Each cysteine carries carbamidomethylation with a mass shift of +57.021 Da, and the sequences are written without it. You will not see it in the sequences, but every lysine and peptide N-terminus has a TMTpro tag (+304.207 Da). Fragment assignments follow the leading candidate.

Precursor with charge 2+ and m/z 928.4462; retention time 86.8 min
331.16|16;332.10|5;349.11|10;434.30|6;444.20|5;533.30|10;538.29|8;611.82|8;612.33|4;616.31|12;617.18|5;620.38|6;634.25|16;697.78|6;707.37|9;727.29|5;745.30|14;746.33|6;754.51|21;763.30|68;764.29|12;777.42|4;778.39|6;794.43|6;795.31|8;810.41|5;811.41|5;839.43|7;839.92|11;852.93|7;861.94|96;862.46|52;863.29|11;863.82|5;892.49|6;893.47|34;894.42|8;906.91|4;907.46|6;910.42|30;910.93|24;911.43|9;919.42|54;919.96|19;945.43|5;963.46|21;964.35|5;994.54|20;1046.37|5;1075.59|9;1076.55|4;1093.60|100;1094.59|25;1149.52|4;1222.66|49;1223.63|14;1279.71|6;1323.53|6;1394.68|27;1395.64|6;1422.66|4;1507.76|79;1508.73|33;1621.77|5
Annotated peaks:
y(3) 349.11
y(6) 634.25
y(7) 763.30
y(8) 862.46
y(9) 963.46
y(10) 1149.52
y(12) 1323.53
y(13) 1422.66
b(1) 434.30
b(2) 533.30
b(3) 620.38
b(4) 707.37
b(5) 893.47
b(6) 994.54
b(7) 1093.60
b(8) 1222.66
b(9) 1279.71
b(10) 1394.68
b(11) 1507.76
b(12) 1621.77
y(3)-H2O 331.16
y(4)-H2O 444.20
y(6)-H2O 616.31
y(7)-H2O 745.30
y(9)-H2O 945.43
b(7)-H2O 1075.59
precursor-H2O^2+ 919.42
y(7) 13C 764.29
y(8) 13C 863.29
b(5) 13C 894.42
y(9) 13C 964.35
b(7)-H2O 13C 1076.55
b(7) 13C 1094.59
b(8) 13C 1223.63
b(10) 13C 1395.64
b(11) 13C 1508.73
Candidate: EVSSWTVEGDINTD (prob. 99%)
Modified residues: only the fixed ones; Chemical formula: C73[13C]7H123N17[15N]2O31; Error: -1.6 ppm; Explained intensity: 70%; Bond coverage: 12 of 13; Protein match: Methionine aminopeptidase 1 (METAP1, P53582); Residues: 63-76; Protein's organism: Homo sapiens; Peptide ends: one end was not made by the enzyme; Order not fixed by the main ion series: T13-D14

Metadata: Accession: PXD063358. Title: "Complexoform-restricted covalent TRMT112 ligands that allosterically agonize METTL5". Taxonomy: Homo sapiens. Cleaved with trypsin. Ions fragmented via CID. Fragment tolerance: 0.5 m/z.